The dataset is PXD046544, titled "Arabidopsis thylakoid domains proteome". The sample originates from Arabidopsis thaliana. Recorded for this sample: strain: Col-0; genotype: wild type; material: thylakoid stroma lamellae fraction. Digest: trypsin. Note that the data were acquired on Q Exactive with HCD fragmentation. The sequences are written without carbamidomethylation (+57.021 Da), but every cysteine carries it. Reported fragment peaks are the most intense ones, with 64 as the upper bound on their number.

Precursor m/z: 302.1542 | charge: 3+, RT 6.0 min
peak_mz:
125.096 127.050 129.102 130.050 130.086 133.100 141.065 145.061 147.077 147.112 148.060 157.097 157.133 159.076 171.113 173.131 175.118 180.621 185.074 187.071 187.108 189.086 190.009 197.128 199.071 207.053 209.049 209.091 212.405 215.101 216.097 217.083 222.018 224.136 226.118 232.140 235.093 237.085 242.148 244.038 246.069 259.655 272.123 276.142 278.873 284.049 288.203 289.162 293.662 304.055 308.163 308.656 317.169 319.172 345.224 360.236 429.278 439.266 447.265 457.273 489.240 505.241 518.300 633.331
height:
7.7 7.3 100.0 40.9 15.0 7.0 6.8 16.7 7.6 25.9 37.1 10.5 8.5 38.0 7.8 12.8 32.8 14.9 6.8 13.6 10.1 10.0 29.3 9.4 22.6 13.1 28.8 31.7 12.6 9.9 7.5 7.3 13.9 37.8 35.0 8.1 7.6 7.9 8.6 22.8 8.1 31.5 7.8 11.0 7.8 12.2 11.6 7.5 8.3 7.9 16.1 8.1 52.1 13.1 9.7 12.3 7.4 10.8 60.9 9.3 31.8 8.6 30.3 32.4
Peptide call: DGVDASGRK (secure)
Modifications: none | Molecular formula: C35H61N13O15 | Calculated mass: 903.4410 Da | Mass error: -0.3 ppm | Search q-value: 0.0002 | Measured neutral mass: 903.441 Da | Order taken from the database: D1-V3, G7-R8
Peak labels: 129.102 [y1-18], 447.265 [y4], 317.169 [y6^2], 224.136 [y4^2], 633.331 [y6], 259.655 [y5^2], 518.300 [y5], 147.112 [y1], 145.061 [a2], 308.163 [y6-18^2], 130.086 [y1-17], 180.621 [y3^2], 360.236 [y3], 308.656 [y6-17^2], 272.123 [b3], 216.097 [int. ASG]